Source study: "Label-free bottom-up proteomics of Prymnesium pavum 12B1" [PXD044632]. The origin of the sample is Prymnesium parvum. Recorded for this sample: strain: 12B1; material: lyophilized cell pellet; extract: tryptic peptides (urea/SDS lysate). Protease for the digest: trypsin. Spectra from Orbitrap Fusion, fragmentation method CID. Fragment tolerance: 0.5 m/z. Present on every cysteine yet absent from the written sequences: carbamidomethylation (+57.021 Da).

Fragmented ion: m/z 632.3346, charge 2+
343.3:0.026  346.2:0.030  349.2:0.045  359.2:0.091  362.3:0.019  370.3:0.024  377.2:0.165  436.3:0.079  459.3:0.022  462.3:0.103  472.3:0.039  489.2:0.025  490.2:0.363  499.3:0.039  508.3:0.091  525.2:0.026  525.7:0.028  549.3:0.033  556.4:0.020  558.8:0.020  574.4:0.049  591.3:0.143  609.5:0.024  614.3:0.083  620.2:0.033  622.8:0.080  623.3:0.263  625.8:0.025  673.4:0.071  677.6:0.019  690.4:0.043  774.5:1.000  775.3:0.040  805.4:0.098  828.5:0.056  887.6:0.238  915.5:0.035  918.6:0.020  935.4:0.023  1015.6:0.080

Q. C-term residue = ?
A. Arginine (R)

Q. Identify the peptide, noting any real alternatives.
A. FTQLPQLSSSR
Assignment confidence: almost certain, 99%

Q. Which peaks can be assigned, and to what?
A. b3-18 (359.2); b3 (377.2); y4 (436.3); a4 (462.3); b4-18 (472.3); b4 (490.2); y9(2+) (508.3); y5 (549.3); prec-18(2+) (623.3); y7 (774.5); y7 iso1 (775.3); b7 (828.5); y8 (887.6); b8 (915.5); y9 (1015.6)

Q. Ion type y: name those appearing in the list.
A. y4, y5, y7, y8 and y9.

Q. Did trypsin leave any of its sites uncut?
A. There are none.

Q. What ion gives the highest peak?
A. Identity of m/z 774.5: y7 - the last 7 residues (PQLSSSR), charge 1+.